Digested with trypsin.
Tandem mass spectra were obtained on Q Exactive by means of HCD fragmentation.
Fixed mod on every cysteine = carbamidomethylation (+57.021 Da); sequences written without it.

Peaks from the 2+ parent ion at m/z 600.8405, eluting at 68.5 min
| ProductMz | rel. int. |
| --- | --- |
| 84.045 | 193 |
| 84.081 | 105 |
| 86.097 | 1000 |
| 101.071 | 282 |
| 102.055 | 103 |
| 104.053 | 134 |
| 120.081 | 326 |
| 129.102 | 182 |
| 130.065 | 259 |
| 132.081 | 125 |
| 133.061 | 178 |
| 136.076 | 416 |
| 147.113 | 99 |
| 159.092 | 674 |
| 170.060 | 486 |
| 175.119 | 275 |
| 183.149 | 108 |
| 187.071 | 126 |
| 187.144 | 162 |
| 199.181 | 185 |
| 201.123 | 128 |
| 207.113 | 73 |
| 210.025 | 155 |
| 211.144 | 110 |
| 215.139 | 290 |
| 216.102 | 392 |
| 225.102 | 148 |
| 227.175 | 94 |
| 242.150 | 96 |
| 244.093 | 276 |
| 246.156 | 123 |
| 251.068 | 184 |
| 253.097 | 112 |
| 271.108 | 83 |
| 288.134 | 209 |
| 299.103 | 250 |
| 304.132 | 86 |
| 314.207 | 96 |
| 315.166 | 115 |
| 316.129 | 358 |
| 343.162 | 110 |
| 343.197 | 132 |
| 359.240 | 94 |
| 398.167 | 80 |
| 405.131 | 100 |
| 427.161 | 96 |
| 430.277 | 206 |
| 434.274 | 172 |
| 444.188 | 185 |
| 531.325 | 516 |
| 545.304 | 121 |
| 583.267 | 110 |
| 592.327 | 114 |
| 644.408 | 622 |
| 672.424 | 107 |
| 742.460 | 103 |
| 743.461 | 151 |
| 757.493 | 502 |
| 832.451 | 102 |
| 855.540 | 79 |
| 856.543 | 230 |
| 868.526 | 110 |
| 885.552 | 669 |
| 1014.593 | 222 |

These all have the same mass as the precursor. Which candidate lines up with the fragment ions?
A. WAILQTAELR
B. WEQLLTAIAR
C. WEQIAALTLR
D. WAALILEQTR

Answer: B, WEQLLTAIAR.

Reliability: almost certain, 99%
Peak assignments:
84.05 immonium E-H2O
86.10 immonium L/I
101.07 immonium Q
102.06 immonium E
159.09 immonium W
175.12 y1
187.14 internal LT-CO
199.18 internal LL-CO
215.14 internal LT
227.18 internal LL
242.15 internal QL
246.16 y2
288.13 a2
316.13 b2
359.24 y3
427.16 b3-NH3
430.28 y4
434.27 y8-H2O++
444.19 b3
531.33 y5
592.33 precursor-NH3++
644.41 y6
757.49 y7
868.53 y8-NH3
885.55 y8
1014.59 y9
Likely also present: DAGVIAGLNVLR (2+, m/z 599.35): b2 187.07, b3 244.09, b4 343.16, y7 742.46, y8 855.54